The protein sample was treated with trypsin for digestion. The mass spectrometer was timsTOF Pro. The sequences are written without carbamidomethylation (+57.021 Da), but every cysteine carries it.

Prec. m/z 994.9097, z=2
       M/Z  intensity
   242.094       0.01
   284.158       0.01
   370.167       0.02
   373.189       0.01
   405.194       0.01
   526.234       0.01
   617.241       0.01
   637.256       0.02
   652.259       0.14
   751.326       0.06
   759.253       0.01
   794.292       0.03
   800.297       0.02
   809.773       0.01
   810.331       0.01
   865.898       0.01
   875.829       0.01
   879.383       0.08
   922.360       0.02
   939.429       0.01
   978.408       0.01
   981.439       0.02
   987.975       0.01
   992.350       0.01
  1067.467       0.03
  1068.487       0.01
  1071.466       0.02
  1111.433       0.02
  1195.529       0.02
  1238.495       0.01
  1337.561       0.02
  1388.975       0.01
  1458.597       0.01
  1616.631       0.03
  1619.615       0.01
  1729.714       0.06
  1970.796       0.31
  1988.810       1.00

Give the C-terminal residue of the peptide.
The residue is lysine (K).

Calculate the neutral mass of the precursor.
With 1.00728 as the proton mass, (m/z − 1.00728) × 2 = 1987.805 Da.

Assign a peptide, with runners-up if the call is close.
QMLCTCQSTGAVSCEEK
Certainty: 99%

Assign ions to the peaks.
1988.810: precursor; 652.259: y5; 879.383: y8; 751.326: y6; 1729.714: y15; 794.292: b6; 1616.631: y14; 1067.467: y10; 1195.529: y11; 1337.561: b12; 800.297: y14-NH3(2+); 922.360: b7; 1238.495: b11; 405.194: y3; 992.350: b8-NH3; 242.094: b2-H2O; 373.189: b3; 617.241: b5-NH3

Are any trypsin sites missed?
Zero.

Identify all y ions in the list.
y3, y5, y6, y8, y10, y11, y14 and y15.

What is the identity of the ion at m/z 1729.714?
You are looking at y15 at m/z 1729.714, which corresponds to the last 15 residues (LCTCQSTGAVSCEEK), charge 1+.

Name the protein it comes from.
Fibronectin (LOC100380696, A0ABM3D8R4, Salmo salar), residues 337 to 353.